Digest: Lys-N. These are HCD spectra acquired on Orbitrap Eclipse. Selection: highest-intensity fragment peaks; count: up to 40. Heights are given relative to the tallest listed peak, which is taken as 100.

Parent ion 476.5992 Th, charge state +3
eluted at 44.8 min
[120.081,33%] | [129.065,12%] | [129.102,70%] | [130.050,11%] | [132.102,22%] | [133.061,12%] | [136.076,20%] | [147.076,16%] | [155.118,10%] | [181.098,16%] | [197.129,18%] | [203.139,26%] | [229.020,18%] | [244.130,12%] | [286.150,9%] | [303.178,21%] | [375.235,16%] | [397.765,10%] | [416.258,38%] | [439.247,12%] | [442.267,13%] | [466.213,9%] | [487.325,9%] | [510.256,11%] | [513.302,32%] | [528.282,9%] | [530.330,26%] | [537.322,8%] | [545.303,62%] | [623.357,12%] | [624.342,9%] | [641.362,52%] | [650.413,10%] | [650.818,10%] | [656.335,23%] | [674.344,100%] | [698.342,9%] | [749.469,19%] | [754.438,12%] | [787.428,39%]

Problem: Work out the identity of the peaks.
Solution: y1 147.076, y2 303.178, y3 416.258, y4 545.303, y5 674.344, y6 787.428, b4 442.267, b5 513.302, b6 641.362, b7 754.438, y1-H2O 129.065, y1-NH3 130.050, y2-NH3 286.150, y4-NH3 528.282, y5-H2O 656.335, b6-H2O 623.357, b6-NH3 624.342

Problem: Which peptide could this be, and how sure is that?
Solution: KLAEAQIEELRQ
Reliability: 99%
Lower-ranked matches: none close

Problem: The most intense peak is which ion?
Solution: Ion y5 is the peak at m/z 674.344: the last 5 residues (EELRQ), charge 1+.

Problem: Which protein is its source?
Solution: Diablo IAP-binding mitochondrial protein (DIABLO, Q9NR28), residues 207 to 218.